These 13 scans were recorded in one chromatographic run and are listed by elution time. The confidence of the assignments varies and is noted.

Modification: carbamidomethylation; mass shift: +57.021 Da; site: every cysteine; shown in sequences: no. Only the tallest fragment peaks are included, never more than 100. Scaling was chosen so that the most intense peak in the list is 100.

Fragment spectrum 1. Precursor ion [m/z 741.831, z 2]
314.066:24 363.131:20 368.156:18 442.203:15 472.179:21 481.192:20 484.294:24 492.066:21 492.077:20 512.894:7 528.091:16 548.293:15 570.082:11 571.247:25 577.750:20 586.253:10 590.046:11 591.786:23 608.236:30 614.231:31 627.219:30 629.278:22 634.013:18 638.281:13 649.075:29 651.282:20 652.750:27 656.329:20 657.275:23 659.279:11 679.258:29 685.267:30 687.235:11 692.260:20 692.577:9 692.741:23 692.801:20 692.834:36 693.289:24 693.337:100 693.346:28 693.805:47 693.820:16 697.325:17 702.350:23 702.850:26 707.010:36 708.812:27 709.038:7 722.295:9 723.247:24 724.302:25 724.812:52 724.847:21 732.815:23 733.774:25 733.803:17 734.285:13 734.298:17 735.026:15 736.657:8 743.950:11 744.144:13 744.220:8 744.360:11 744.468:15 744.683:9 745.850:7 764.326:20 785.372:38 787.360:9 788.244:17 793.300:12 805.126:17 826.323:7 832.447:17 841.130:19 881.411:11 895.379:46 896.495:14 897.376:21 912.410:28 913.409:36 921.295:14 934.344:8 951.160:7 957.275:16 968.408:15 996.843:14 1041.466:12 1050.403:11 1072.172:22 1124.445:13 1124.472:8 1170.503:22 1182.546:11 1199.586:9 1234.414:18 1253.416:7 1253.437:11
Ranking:
1. GQQQEPGRYPS[Phospho]R, 0.60
2. GQQQEPGRY[Phospho]PSR, 0.30
Same sequence; the site is what is uncertain.
Protein: Bromodomain adjacent to zinc finger domain protein 1A (BAZ1A, Q9NRL2)
Residues: 1286-1297
Protein's organism: Homo sapiens
Measured neutral mass: 1481.647 Da
Matched peaks (best match): y7 at 912.410; y8 at 1041.466; b4 at 442.203; b5 at 571.247; b8 at 881.411; y7-NH3 at 895.379; y10-H3PO4 at 1199.586; b6-NH3 at 651.282; precursor-H3PO4^2+ at 692.834; precursor-H2O^2+ at 732.815

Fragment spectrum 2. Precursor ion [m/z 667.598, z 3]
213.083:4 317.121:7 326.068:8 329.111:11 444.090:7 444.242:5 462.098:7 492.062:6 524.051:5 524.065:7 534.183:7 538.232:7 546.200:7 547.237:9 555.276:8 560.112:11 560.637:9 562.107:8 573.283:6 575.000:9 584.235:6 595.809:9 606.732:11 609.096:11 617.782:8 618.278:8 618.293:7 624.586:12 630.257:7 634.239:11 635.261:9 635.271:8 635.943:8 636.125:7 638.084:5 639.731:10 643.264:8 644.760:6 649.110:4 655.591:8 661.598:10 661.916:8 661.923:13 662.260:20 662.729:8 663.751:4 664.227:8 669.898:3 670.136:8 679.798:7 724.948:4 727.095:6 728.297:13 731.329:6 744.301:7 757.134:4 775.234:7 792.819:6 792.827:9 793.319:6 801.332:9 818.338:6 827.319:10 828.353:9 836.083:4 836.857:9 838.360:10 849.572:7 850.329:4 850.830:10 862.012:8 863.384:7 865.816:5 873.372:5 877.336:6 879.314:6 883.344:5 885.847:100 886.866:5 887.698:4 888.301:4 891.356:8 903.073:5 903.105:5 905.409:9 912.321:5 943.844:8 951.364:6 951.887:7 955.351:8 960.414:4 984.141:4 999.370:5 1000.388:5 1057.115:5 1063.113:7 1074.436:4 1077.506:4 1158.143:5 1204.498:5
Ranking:
1. TEADEDRGQGDS[Phospho]SEEAPK, 0.65
2. TEADEDRGQGDSS[Phospho]EEAPK, 0.35
Same sequence; the site is what is uncertain.
Protein: Sushi domain-containing protein 5 (SUSD5, O60279)
Residues: 229-246
Protein's organism: Homo sapiens
Measured neutral mass: 1999.772 Da
Matched peaks (best match): y4 at 444.242; y5 at 573.283; y7 at 827.319; y9 at 999.370; y13^2+ at 728.297; y14^2+ at 792.819; y15^2+ at 850.329; y16^2+ at 885.847; b5 at 546.200; b16^2+ at 879.314; y5-H2O at 555.276; y12-NH3^2+ at 662.260; y15-H3PO4^2+ at 801.332; y16-H3PO4^2+ at 836.857; y16-NH3^2+ at 877.336; b2-H2O at 213.083; b12-NH3^2+ at 662.729; precursor-H2O^3+ at 661.598; precursor-NH3^3+ at 661.923; y14^2+ 13C at 793.319

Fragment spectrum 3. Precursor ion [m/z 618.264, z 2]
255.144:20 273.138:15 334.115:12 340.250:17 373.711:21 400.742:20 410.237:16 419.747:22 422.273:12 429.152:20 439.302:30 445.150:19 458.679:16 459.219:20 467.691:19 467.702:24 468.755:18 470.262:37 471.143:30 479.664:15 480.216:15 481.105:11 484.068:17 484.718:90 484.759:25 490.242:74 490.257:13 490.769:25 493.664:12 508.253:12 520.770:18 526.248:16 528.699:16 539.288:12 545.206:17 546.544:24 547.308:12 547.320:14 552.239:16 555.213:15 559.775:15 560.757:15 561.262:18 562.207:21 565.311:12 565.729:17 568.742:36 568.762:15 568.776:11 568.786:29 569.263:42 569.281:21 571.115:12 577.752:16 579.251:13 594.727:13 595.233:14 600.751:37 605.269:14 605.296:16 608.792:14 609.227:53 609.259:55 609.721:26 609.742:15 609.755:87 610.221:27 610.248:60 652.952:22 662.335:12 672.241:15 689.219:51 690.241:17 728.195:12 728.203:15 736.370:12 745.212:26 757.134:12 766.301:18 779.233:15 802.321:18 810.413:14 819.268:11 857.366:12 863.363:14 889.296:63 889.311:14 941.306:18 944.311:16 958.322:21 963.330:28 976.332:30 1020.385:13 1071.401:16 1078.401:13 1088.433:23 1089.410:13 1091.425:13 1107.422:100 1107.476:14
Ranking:
1. KSY[Phospho]DDAESLK, 0.99
Mods: phosphorylation on Y3
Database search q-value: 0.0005
Protein: DNA topoisomerase 2-beta (TOP2B, Q02880)
Residues: 541-550
Protein's organism: Homo sapiens
Measured neutral mass: 1234.513 Da
Residues the ladder does not order: Y3-D4, A6-E7
Matched peaks: y5 at 547.308; y6 at 662.335; y8 at 1020.385; y9 at 1107.422; b5 at 689.219; b7 at 889.296; b7^2+ at 445.150; b8 at 976.332; b9 at 1089.410; b9^2+ at 545.206; b8-H2O at 958.322; b8-H2O^2+ at 479.664; b9-H2O at 1071.401; precursor-H3PO4^2+ at 569.281; precursor-H2O^2+ at 609.259; precursor-NH3^2+ at 609.755

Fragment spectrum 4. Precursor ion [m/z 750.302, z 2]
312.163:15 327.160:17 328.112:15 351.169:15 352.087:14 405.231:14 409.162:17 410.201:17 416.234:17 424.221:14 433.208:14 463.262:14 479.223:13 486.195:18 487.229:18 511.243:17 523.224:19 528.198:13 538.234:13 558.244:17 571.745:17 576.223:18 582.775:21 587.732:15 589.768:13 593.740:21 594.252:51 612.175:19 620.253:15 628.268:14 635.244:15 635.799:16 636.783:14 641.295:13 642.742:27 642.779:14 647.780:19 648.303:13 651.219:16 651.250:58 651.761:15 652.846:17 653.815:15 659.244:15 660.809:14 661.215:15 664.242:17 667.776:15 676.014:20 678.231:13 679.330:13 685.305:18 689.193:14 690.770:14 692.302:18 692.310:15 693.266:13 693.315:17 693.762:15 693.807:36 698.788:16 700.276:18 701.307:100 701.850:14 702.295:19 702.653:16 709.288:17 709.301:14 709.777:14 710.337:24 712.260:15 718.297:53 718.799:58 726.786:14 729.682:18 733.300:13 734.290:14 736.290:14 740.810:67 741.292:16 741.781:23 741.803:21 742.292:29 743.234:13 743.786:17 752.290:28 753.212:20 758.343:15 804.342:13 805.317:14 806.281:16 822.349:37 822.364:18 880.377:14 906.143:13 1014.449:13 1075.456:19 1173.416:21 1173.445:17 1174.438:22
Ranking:
1. TPQPSS[Phospho]PMDQM[Oxidation]GK, 0.70
2. TPQPS[Phospho]SPMDQM[Oxidation]GK, 0.25
Same sequence; the site is what is uncertain.
Protein: AT-rich interactive domain-containing protein 1A (ARID1A, O14497)
Residues: 377-389
Protein's organism: Homo sapiens
Measured neutral mass: 1498.589 Da
Matched peaks (best match): y3 at 351.169; y4 at 479.223; y5 at 594.252; y7 at 822.349; y10 at 1173.445; y11^2+ at 651.250; b3 at 327.160; b4 at 424.221; b5 at 511.243; y7-CH4SO at 758.343; y7-H2O at 804.342; y7-NH3 at 805.317; y10-H3PO4 at 1075.456; y10-H3PO4^2+ at 538.234; y11-NH3^2+ at 642.742; y12-H2O^2+ at 690.770; b6-NH3 at 661.215; precursor-H3PO4^2+ at 701.307; precursor-CH4SO^2+ at 718.297; precursor-H2O^2+ at 741.292; precursor-NH3^2+ at 741.781; PSS[Phospho] internal at 352.087; PQPS internal at 410.201; precursor-CH4SO^2+ 13C at 718.799; y10 13C at 1174.438

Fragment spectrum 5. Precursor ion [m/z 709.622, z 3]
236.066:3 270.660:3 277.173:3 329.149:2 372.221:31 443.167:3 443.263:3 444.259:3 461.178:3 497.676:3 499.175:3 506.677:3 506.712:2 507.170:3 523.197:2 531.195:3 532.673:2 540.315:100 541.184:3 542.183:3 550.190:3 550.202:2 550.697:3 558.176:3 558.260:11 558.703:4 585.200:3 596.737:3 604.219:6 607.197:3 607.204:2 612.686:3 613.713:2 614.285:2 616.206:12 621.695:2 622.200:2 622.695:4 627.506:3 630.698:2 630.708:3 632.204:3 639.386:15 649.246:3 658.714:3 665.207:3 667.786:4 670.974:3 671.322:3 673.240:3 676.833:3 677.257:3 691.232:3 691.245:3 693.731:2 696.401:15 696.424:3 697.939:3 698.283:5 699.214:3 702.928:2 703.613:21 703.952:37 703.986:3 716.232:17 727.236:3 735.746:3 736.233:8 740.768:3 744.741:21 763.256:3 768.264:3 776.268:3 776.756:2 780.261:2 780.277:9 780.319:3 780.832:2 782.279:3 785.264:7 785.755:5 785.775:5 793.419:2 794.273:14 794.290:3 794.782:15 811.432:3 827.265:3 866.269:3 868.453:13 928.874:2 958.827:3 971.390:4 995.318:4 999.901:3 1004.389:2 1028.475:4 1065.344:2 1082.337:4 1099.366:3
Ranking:
1. QGSEHTY[Phospho]ESCGDGVPAPQK, 0.98
Mods: phosphorylation on Y7
Protein: Ubiquitin carboxyl-terminal hydrolase 36 (USP36, Q9P275)
Residues: 84-102
Protein's organism: Homo sapiens
Measured neutral mass: 2125.844 Da
Residues the ladder does not order: S3-E8, P17-K19
Matched peaks: y3 at 372.221; y4 at 443.263; y5 at 540.315; y5^2+ at 270.660; y6 at 639.386; y7 at 696.401; y8 at 811.432; y9 at 868.453; y10 at 1028.475; y11^2+ at 558.260; y17^2+ at 971.390; y18^2+ at 999.901; b8^2+ at 506.677; b9 at 1099.366; b9^2+ at 550.190; b11^2+ at 658.714; b12^2+ at 716.232; b13^2+ at 744.741; b14^2+ at 794.273; y8-H2O at 793.419; b7-NH3 at 866.269; b8-NH3 at 995.318; b8-H2O^2+ at 497.676; b9-NH3 at 1082.337; b9-H2O^2+ at 541.184; b10-NH3^2+ at 621.695; b13-H2O^2+ at 735.746; b13-NH3^2+ at 736.233; b14-H2O^2+ at 785.264; b14-NH3^2+ at 785.755; precursor-H2O^3+ at 703.613; precursor-NH3^3+ at 703.952; b10-NH3^2+ 13C at 622.200; b14^2+ 13C at 794.782

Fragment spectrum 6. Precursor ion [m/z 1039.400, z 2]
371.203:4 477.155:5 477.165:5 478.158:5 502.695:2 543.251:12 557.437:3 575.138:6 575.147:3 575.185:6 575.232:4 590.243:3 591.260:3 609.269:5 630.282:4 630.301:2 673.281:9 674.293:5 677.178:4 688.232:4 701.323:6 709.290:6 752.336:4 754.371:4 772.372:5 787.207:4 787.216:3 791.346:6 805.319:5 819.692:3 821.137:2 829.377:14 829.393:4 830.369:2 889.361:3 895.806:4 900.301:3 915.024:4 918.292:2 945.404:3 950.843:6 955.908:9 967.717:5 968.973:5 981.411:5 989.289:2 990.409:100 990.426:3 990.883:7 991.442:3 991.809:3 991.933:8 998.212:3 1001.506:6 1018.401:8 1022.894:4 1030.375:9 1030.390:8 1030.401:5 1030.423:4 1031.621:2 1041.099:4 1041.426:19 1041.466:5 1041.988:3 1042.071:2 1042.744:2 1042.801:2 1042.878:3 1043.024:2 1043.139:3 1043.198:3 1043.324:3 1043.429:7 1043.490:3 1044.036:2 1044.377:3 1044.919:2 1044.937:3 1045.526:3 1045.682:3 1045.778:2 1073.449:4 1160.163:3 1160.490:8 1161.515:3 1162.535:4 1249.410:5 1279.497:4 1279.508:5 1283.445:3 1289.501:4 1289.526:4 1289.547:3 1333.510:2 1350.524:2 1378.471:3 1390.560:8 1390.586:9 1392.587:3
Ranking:
1. S[Phospho]YEDLTESEDGAASGDSHK, 0.99
Mods: phosphorylation on S1
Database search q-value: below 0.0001
Protein: Vacuolar fusion protein MON1 homolog A (MON1A, Q86VX9)
Residues: 153-171
Protein's organism: Homo sapiens
Measured neutral mass: 2076.785 Da
Residues the ladder does not order: Y2-D4, E9-D10, G15-D16, S17-K19
Matched peaks: y3 at 371.203; y5 at 543.251; y6 at 630.282; y7 at 701.323; y8 at 772.372; y9 at 829.377; y11 at 1073.449; y12 at 1160.490; y13 at 1289.526; y14 at 1390.560; y15^2+ at 752.336; y18^2+ at 955.908; b4 at 575.138; b5 at 688.232; b10 at 1249.410; b4-H3PO4 at 477.165; b5-H3PO4 at 590.243; b7-H2O at 900.301; b12-H3PO4 at 1279.497; b13-H3PO4 at 1350.524; precursor-H3PO4^2+ at 990.409; precursor-H2O^2+ at 1030.390

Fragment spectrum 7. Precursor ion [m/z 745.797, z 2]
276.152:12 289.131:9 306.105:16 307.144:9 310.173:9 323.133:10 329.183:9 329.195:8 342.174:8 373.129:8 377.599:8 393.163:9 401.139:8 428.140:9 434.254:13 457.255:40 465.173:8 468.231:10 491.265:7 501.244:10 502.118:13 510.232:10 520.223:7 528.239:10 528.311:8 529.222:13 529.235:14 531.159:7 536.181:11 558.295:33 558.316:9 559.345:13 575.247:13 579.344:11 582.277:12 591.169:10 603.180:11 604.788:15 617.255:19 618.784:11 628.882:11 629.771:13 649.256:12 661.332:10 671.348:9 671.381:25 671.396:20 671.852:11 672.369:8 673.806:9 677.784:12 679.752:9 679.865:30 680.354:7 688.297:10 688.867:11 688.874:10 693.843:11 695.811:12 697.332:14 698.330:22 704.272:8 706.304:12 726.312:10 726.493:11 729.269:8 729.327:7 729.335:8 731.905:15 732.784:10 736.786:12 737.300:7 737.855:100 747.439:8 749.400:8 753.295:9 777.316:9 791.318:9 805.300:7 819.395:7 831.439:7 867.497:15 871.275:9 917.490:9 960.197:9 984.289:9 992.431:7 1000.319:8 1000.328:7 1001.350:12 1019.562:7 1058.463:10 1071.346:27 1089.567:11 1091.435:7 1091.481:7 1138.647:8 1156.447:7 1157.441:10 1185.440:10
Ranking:
1. Y[Phospho]RVEY[Phospho]EALCK, 0.90
Mods: phosphorylation on Y1 and phosphorylation on Y5
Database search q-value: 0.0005
Protein: Intraflagellar transport protein 20 homolog (IFT20, Q8IY31)
Residues: 107-116
Protein's organism: Homo sapiens
Measured neutral mass: 1489.579 Da
Residues the ladder does not order: Y1-R2, V3-Y5, C9-K10
Matched peaks: y2 at 307.144; y4 at 491.265; y8 at 1091.435; b5 at 871.275; b6 at 1000.319; b7 at 1071.346; b7^2+ at 536.181; y2-H2O at 289.131; precursor-H2O^2+ at 736.786

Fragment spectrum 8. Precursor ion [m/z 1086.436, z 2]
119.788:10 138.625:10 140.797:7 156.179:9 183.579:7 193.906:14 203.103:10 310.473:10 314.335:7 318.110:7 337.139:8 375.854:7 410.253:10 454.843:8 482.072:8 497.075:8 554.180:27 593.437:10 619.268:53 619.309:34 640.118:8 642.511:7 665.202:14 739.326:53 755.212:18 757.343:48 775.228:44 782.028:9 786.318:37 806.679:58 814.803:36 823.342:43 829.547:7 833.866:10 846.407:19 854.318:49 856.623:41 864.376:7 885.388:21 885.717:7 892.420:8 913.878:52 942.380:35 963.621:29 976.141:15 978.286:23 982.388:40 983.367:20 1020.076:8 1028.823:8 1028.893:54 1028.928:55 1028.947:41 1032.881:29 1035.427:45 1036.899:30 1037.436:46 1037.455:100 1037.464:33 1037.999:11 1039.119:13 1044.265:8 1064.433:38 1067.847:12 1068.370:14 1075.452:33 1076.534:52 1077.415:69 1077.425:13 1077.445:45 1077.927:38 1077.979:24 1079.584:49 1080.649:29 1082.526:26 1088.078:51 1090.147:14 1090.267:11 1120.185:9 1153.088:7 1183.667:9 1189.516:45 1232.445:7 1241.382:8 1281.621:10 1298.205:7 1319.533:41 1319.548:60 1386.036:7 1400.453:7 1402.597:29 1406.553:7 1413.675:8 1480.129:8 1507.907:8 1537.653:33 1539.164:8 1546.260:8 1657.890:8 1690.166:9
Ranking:
1. T[Phospho]EDESLVENNDNIDEEAR, 0.75
2. TEDES[Phospho]LVENNDNIDEEAR, 0.15
Same sequence; the site is what is uncertain.
Protein: Nuclear autoantigenic sperm protein (NASP, P49321)
Residues: 123-140
Protein's organism: Homo sapiens
Measured neutral mass: 2170.857 Da
Matched peaks (best match): y5 at 619.268; y7 at 846.407; y9 at 1075.452; y10 at 1189.516; b7 at 854.318; b8 at 983.367; y13-NH3^2+ at 757.343; b8-H3PO4 at 885.388; precursor-H3PO4^2+ at 1037.455; precursor-H2O^2+ at 1077.425; precursor-NH3^2+ at 1077.927

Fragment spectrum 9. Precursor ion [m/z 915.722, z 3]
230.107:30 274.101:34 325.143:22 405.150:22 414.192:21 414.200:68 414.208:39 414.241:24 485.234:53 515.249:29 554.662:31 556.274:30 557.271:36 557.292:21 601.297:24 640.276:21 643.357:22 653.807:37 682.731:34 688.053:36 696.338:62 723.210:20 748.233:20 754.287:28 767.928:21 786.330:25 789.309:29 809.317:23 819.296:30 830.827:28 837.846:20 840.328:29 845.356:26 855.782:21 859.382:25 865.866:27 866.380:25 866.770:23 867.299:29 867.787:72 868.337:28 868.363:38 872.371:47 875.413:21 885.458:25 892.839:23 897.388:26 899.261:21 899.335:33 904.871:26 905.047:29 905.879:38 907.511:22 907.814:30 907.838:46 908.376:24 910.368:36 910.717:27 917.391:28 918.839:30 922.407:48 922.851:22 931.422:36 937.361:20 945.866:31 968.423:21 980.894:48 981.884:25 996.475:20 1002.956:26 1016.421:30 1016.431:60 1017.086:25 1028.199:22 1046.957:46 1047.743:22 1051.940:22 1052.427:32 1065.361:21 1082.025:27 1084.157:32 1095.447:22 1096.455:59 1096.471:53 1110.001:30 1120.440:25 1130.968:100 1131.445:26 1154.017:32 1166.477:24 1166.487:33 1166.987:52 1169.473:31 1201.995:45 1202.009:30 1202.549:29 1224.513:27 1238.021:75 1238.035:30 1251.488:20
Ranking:
1. [Acetyl]-AASAAAASAAAASAASGS[Phospho]PGPGEGS[Phospho]AGGEKR, 0.60
2. [Acetyl]-AASAAAASAAAASAAS[Phospho]GS[Phospho]PGPGEGSAGGEKR, 0.15
3. [Acetyl]-AASAAAASAAAASAAS[Phospho]GSPGPGEGS[Phospho]AGGEKR, 0.05
Same sequence; the site is what is uncertain.
Protein: Transcription intermediary factor 1-beta (TRIM28, Q13263)
Residues: 2-32
Protein's organism: Homo sapiens
Measured neutral mass: 2744.144 Da
Matched peaks (best match): y17^2+ at 830.827; y21^2+ at 980.894; y22^2+ at 1016.421; y23^2+ at 1051.940; y24^2+ at 1095.447; y25^2+ at 1130.968; y26^2+ at 1166.487; y27^2+ at 1202.009; b5 at 414.200; b6 at 485.234; b7 at 556.274; y3-H2O at 414.241; y23-H3PO4^2+ at 1002.956; b9-H2O at 696.338; b13-H2O at 996.475; y26^2+ 13C at 1166.987

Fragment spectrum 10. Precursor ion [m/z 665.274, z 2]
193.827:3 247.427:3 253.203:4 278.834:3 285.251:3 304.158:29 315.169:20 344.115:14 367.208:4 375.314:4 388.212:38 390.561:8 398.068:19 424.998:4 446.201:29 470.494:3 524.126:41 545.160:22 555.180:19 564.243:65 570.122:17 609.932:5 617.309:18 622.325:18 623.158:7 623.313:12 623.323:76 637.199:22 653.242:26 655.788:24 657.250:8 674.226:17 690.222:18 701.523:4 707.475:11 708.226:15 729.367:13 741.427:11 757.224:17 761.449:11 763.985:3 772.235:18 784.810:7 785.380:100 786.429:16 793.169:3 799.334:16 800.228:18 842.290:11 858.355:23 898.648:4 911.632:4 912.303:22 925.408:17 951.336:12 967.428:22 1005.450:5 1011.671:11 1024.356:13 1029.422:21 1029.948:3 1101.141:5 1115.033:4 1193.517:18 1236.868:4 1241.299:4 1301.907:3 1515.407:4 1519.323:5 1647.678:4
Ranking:
1. SDVY[Phospho]YFSPSGK, 0.90
Mods: phosphorylation on Y4
Protein: Methyl-CpG-binding domain protein 2 (MBD2, Q9UBB5)
Residues: 175-185
Protein's organism: Homo sapiens
Measured neutral mass: 1328.533 Da
Residues the ladder does not order: S1-D2, V3-Y4, F6-S7, P8-K11
Matched peaks: y4 at 388.212; y6 at 622.325; y7 at 785.380; y9^2+ at 564.243; b4 at 545.160; b5 at 708.226; b5-H2O at 690.222

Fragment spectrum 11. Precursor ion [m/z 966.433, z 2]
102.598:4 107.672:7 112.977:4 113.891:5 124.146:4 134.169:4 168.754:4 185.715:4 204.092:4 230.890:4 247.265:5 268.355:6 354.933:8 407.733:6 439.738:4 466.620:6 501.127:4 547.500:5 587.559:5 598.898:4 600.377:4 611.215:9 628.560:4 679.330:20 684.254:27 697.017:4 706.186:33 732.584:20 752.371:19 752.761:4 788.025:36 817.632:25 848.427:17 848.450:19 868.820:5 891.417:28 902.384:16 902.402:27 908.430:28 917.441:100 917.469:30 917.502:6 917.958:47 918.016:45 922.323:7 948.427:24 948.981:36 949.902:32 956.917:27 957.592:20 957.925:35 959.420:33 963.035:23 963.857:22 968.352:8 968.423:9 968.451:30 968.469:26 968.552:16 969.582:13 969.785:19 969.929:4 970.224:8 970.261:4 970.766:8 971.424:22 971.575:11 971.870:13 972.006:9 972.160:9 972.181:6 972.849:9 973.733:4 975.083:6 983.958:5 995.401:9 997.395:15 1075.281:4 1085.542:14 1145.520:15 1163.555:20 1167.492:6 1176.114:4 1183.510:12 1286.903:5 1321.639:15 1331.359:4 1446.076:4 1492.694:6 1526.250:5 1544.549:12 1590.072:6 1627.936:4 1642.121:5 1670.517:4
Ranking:
1. KGSS[Phospho]GNASEVSVACLTER, 0.45
2. KGS[Phospho]SGNASEVSVACLTER, 0.40
Same sequence; the site is what is uncertain.
Protein: Cytospin-A (SPECC1L, Q69YQ0)
Residues: 382-399
Protein's organism: Homo sapiens
Measured neutral mass: 1930.851 Da
Matched peaks (best match): y7 at 848.427; y10 at 1163.555; y12 at 1321.639; y14 at 1492.694; y17^2+ at 902.384; b6 at 611.215; b10 at 997.395; b12 at 1183.510; b12-H3PO4 at 1085.542; precursor-H3PO4^2+ at 917.441; precursor-NH3^2+ at 957.925

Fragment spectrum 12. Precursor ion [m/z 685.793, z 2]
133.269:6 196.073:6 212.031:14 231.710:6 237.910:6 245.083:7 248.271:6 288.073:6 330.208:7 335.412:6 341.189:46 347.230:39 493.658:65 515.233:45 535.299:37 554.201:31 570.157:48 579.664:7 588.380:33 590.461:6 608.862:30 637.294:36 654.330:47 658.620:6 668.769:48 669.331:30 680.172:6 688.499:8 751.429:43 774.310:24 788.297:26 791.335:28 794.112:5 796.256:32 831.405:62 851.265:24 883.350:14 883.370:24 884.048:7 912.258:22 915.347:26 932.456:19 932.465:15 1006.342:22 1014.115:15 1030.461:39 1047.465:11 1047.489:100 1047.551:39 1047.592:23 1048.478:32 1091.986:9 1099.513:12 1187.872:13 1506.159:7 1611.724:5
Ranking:
1. CYDTY[Phospho]QLSLK, 0.99
Mods: phosphorylation on Y5
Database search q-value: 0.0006
Protein: Nucleolar protein 10 (NOL10, Q9BSC4)
Residues: 79-88
Protein's organism: Homo sapiens
Measured neutral mass: 1369.571 Da
Residues the ladder does not order: C1-Y2, Q6-L7, S8-K10
Matched peaks: y3 at 347.230; y5 at 588.380; y6 at 831.405; y7 at 932.456; y8 at 1047.465; y3-NH3 at 330.208; y8-NH3 at 1030.461; y8-H2O^2+ at 515.233; b7-H2O at 1006.342

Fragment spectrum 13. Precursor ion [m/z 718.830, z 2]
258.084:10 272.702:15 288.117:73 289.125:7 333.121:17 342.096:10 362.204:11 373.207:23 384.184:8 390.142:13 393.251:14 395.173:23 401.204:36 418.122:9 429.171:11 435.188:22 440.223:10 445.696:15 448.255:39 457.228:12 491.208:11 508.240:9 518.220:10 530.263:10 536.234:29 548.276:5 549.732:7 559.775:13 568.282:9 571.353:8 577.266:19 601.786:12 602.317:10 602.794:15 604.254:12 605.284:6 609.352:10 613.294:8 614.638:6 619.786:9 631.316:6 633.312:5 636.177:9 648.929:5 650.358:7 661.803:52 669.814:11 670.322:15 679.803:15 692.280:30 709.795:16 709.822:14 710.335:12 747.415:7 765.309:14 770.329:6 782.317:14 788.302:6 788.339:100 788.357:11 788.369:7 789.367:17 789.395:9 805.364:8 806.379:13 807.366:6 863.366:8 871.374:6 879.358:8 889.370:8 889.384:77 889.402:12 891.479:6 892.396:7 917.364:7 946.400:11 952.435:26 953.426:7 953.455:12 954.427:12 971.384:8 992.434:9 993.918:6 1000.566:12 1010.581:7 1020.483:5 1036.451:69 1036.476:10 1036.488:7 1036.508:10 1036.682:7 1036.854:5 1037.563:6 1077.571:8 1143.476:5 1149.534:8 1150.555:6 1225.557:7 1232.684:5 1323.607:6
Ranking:
1. TDAIFTPY[Phospho]PGFK, 0.99
Mods: phosphorylation on Y8
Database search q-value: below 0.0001
Protein: MAP3K12-binding inhibitory protein 1 (MBIP, Q9NS73)
Residues: 197-208
Protein's organism: Homo sapiens
Measured neutral mass: 1435.645 Da
Residues the ladder does not order: T1-A3, P7-Y8, P9-G10, F11-K12
Matched peaks: y4 at 448.255; y6 at 788.339; y7 at 889.384; y8 at 1036.451; y9 at 1149.534; b3 at 288.117; b4 at 401.204; b5 at 548.276; b10 at 1143.476; y7-H2O at 871.374; y10-H2O^2+ at 601.786; b5-H2O at 530.263; b6-H2O at 631.316; b8-H2O at 971.384; a4 at 373.207; precursor-H2O^2+ at 709.822; IFT internal at 362.204

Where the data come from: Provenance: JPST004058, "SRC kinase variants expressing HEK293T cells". The sample was sourced from Homo sapiens. Digested with trypsin.